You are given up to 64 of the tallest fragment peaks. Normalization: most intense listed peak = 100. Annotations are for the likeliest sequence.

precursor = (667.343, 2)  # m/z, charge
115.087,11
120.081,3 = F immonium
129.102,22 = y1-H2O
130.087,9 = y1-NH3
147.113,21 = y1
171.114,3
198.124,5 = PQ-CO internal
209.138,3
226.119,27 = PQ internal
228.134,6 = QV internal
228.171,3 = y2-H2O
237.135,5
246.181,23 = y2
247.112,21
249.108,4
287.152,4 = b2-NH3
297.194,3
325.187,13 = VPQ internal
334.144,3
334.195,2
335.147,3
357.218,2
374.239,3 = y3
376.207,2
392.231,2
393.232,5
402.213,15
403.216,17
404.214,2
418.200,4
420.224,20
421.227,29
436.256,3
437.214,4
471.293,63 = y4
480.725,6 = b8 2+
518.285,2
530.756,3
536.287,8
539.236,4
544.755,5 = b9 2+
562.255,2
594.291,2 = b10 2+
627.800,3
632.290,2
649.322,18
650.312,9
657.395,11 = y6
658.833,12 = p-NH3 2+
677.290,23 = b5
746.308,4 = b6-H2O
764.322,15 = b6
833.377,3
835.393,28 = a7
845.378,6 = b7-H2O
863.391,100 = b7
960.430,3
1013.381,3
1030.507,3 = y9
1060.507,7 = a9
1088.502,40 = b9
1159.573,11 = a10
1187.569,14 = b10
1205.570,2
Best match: FREEDSVPQVK (confidence 99%)
Mods: none | Molecular formula: C58H92N16O20 | Monoisotopic mass: 1332.6674 Da | Share of listed intensity explained: 69% | Bonds covered: 7 of 10 | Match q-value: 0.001 | Residues whose order the peaks leave open: F1-R2, E3-D5

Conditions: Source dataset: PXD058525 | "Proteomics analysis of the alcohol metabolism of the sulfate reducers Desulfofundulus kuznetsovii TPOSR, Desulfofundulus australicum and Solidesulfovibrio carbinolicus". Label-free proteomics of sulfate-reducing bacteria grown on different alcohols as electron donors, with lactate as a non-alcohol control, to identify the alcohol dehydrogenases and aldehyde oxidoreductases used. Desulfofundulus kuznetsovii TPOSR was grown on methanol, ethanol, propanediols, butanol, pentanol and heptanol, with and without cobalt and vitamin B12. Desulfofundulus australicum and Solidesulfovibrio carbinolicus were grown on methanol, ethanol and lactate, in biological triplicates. Proteins were digested with trypsin. The measurements used Orbitrap Exploris 480 as the mass spectrometer and HCD for fragmentation.